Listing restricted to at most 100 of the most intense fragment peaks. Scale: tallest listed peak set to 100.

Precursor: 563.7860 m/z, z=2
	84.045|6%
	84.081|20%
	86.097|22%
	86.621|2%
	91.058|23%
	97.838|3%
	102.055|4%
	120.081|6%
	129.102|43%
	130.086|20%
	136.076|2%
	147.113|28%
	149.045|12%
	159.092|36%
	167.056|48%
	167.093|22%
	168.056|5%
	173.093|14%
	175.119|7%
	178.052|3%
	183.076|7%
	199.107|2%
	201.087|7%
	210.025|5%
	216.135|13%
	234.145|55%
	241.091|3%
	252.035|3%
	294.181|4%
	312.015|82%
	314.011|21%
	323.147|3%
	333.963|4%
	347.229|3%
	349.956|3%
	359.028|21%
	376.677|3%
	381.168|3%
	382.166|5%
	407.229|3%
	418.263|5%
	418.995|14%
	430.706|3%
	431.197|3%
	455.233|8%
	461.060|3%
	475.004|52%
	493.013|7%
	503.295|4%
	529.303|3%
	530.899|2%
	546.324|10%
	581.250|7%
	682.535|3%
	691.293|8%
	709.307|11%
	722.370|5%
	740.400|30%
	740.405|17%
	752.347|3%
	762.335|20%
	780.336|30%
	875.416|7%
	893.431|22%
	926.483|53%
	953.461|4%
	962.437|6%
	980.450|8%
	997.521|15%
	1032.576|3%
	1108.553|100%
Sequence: EAWH(cam)QALSK, 0.90
Mods: carbamidomethylation on H4 | Chemical formula: C50H75N15O15 | Share of listed intensity explained: 50% | Cleavages seen: 8 of 8 | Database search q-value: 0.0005 | Source protein: Carboxyl-terminal processing protease (SAMN05444388_101511, A0A1M5GQG6) | Protein positions: 683-691 | Residues the ladder does not order: none
Fragment matches:
ion	m/z
y1	147.113
y2	234.145
y3	347.229
y4	418.263
y5	546.324
y6	740.405
y7	926.483
y8	997.521
b2	201.087
b4	581.250
b5	709.307
b6	780.336
b7	893.431
b8	980.450
y1-18	129.102
y1-17	130.086
y2-18	216.135
y5-17	529.303
y7-17^2+	455.233
b2-18	183.076
b5-18	691.293
b6-18	762.335
b6-17^2+	382.166
b7-18	875.416
a1	102.055
a2	173.093
a6	752.347
internal-H(cam)Q	323.147
internal-WH(cam)	381.168
immonium E-18	84.045
immonium K-17	84.081
immonium L/I	86.097
immonium W	159.092

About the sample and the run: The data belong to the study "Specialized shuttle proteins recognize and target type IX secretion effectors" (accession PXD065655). Source organism: Flavobacterium johnsoniae. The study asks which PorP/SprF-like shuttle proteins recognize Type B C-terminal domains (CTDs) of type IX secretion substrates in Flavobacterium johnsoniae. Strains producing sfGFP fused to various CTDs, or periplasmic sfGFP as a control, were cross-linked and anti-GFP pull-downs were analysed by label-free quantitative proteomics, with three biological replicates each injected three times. Conditions of this sample: strain: CJ1827 (streptomycin-resistant derivative of ATCC 17061); material: cell lysate; medium: Casitone Yeast Extract (CYE); extract: anti-GFP co-immunoprecipitation after DSSO cross-linking. Digested with trypsin. The mass spectrometer used for acquisition was Q Exactive Plus. Charge deconvolution was applied to those fragments whose charge was readable.